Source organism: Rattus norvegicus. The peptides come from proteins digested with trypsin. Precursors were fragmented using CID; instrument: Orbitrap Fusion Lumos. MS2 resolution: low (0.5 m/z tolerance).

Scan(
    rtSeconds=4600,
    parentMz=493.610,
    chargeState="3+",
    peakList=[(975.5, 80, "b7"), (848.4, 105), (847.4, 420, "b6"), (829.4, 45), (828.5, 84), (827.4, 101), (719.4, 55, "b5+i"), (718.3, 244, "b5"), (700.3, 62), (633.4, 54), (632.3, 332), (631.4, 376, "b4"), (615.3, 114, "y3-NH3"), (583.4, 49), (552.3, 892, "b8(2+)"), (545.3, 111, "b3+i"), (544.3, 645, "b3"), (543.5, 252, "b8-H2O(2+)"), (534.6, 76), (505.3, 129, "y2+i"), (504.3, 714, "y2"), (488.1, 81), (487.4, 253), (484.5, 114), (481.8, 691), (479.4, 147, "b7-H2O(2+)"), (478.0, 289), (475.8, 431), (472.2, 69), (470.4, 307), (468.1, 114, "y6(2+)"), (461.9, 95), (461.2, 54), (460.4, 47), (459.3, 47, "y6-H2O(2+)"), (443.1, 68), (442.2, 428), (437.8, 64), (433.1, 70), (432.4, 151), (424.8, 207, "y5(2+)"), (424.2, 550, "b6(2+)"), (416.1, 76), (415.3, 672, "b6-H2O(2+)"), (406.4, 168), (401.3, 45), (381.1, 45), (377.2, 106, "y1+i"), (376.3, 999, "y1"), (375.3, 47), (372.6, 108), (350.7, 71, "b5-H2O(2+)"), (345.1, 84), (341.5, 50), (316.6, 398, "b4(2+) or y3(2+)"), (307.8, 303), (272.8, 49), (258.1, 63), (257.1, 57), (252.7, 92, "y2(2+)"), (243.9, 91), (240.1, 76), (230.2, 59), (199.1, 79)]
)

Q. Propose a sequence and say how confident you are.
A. (+229.16)-NSLSSEQQK(+229.16)
Confidence in the match: 99%
Lower-ranked matches: none

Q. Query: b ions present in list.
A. b3, b4, b5, b6, b7 and b8.